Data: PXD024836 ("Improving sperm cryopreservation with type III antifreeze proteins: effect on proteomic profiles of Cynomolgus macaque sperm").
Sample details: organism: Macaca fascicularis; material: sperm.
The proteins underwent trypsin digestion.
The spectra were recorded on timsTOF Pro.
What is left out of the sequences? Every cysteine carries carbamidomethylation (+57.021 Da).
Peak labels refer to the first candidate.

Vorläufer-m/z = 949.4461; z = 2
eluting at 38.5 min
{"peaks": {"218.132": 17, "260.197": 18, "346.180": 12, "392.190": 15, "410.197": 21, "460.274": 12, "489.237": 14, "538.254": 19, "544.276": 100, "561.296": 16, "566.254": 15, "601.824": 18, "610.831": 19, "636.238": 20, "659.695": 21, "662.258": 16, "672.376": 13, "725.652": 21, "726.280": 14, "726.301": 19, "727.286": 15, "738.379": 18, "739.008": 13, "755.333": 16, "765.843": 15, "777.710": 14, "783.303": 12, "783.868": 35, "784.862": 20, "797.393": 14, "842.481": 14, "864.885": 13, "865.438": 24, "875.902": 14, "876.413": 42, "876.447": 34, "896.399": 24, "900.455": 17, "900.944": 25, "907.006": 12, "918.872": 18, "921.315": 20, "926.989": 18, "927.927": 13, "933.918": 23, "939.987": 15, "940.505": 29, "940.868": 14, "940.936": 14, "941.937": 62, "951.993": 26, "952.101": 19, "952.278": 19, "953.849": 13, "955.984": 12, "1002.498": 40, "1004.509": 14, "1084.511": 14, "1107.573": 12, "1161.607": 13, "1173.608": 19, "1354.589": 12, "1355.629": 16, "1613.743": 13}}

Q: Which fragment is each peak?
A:
346.180,y3
544.276,y5
566.254,b5
636.238,internal PSSFCG
672.376,y6
726.301,b6
783.303,b7
783.868,y14^2
842.481,y8
875.902,y16^2
896.399,b8
940.936,prec-NH3^2
1002.498,y9
1354.589,b12

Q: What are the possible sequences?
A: FPSSFCGICGLKPTGNR (99%)

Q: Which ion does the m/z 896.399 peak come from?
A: m/z 896.399 is identified as b8, representing the first 8 residues (FPSSFCGI), charge 1+.

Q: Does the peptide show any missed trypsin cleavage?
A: Zero.

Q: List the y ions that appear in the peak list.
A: y3, y5, y6, y8, y9, y14 and y16.

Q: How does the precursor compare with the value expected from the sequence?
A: Against the calculated m/z of 949.4560, the error is -10.4 ppm.